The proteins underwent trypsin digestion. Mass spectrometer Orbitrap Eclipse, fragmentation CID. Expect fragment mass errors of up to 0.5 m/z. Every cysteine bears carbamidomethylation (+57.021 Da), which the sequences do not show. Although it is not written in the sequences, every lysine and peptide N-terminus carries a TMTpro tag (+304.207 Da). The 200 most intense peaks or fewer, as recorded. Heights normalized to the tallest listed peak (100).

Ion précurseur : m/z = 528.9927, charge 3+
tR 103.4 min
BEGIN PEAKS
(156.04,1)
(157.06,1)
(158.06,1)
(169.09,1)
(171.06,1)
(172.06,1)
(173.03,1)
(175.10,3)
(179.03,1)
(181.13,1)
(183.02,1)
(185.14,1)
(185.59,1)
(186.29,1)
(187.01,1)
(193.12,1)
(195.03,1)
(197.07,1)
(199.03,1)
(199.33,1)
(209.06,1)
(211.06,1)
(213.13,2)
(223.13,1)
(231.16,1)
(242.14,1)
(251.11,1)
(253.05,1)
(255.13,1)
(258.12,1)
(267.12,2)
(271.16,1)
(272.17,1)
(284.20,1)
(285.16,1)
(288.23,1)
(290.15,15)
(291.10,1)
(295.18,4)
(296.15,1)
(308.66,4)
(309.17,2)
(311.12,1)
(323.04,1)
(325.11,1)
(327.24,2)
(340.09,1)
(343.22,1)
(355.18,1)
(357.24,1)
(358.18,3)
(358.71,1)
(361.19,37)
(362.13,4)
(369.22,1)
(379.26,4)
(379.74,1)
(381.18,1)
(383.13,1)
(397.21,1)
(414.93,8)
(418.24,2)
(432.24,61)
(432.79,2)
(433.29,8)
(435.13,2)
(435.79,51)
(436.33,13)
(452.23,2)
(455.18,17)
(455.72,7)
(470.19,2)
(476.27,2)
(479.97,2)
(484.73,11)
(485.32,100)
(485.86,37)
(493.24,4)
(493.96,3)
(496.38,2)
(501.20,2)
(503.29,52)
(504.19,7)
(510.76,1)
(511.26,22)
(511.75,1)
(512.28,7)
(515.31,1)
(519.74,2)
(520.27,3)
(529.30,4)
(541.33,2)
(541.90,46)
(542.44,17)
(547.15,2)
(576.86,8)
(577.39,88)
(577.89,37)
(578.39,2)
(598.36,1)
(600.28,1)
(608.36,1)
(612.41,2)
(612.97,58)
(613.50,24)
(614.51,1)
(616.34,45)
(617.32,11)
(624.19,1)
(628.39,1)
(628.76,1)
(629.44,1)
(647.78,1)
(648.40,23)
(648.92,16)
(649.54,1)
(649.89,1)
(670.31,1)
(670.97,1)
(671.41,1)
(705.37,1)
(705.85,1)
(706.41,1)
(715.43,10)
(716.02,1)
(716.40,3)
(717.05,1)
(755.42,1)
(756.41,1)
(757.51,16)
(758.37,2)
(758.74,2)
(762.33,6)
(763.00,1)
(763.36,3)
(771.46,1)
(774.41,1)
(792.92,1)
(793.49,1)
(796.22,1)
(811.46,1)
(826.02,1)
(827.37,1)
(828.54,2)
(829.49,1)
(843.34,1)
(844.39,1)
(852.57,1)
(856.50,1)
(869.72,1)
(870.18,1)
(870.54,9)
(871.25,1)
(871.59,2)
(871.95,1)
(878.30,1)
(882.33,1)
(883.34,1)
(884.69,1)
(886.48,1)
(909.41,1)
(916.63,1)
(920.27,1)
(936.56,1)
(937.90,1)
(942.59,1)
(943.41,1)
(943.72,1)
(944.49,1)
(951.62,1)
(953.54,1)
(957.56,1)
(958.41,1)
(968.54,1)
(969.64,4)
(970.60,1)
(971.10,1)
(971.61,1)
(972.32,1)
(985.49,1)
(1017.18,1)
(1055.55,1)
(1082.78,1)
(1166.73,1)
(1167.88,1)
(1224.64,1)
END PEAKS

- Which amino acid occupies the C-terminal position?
  Arginine (R)

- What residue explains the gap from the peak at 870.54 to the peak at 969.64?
  The two peaks differ by 99.10; this matches valine (V), residue mass 99.07.

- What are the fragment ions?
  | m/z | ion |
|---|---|
| 485.32 | b6++ |
| 577.39 | b8++ |
| 432.24 | y4 |
| 612.97 | b9++ |
| 503.29 | y5 |
| 435.79 | b5++ |
| 541.90 | b7++ |
| 616.34 | y6 |
| 361.19 | y3 |
| 648.40 | b10++ |
| 757.51 | b4 |
| 290.15 | y2 |
| 617.32 | y6 isotope |
| 715.43 | y7 |
| 870.54 | b5 |
| 414.93 | y8++ |
| 504.19 | y5 isotope |
| 362.13 | y3 isotope |
| 969.64 | b6 |
| 308.66 | y6++ |
| 358.18 | y7++ |
| 175.10 | y1 |
| 418.24 | b1 |
| 758.37 | b4 isotope |
| 970.60 | b6 isotope |

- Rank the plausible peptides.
  IPLEIVIAAADR
Probability correct: 0.99